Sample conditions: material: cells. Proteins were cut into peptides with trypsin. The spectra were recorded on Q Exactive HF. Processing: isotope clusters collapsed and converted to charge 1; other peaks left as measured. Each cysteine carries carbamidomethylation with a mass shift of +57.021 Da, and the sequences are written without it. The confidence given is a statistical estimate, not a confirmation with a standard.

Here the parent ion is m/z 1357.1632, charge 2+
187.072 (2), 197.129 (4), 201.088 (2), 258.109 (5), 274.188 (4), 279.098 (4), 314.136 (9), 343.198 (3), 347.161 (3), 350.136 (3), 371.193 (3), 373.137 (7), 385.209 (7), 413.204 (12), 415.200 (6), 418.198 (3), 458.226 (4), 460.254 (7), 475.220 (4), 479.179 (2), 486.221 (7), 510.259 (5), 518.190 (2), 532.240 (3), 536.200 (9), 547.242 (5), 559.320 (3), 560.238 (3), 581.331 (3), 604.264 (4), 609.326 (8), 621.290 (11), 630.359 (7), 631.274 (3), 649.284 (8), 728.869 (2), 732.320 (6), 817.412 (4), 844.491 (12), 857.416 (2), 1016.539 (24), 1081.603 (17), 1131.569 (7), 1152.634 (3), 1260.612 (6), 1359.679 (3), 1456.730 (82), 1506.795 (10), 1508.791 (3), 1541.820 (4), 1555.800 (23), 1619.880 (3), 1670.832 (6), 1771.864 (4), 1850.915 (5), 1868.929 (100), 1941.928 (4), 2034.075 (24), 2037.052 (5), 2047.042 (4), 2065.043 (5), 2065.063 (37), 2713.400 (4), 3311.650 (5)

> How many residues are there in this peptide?
26 residues.

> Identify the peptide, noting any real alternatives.
YDAEGIPVPTDVPVEDGDTIAVGEVR
Posterior probability: 0.99
Could also be: none close

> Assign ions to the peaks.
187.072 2 DA internal
197.129 4 PV internal
201.088 2 AE internal
258.109 5 AEG internal
274.188 4 y2
279.098 4 b2
314.136 9 PTD internal
343.198 3 unassigned
347.161 3 unassigned
350.136 3 b3
371.193 3 AEGI internal
373.137 7 DAEG internal
385.209 7 VGEV internal
413.204 12 VPTD internal
415.200 6 unassigned
418.198 3 unassigned
458.226 4 unassigned
460.254 7 y4
475.220 4 unassigned
479.179 2 b4
486.221 7 unassigned
510.259 5 PVPTD internal
518.190 2 b5-H2O
532.240 3 unassigned
536.200 9 b5
547.242 5 unassigned
559.320 3 y5
560.238 3 unassigned
581.331 3 unassigned
604.264 4 unassigned
609.326 8 PVPTDV internal
621.290 11 a6
630.359 7 y6
631.274 3 b6-H2O
649.284 8 b6
728.869 2 y14 2+
732.320 6 unassigned
817.412 4 unassigned
844.491 12 y8
857.416 2 unassigned
1016.539 24 y10
1081.603 17 unassigned
1131.569 7 y11
1152.634 3 unassigned
1260.612 6 y12
1359.679 3 y13
1456.730 82 y14
1506.795 10 unassigned
1508.791 3 unassigned
1541.820 4 unassigned
1555.800 23 y15
1619.880 3 unassigned
1670.832 6 y16
1771.864 4 y17
1850.915 5 y18-H2O
1868.929 100 y18
1941.928 4 unassigned
2034.075 24 unassigned
2037.052 5 unassigned
2047.042 4 y20-H2O
2065.043 5 y20
2065.063 37 unassigned
2713.400 4 unassigned
3311.650 5 unassigned

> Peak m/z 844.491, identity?
That peak, m/z 844.491, is y8: the last 8 residues (TIAVGEVR), charge 1+.

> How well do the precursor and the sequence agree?
Against the calculated m/z of 1357.1638, the error is -0.4 ppm.

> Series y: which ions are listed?
y2, y4, y5, y6, y8, y10, y11, y12, y13, y14, y15, y16, y17, y18 and y20.

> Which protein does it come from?
Metallo-hydrolase (SRIMR7_31315, A0ABY3Z8L9), residues 99 to 124.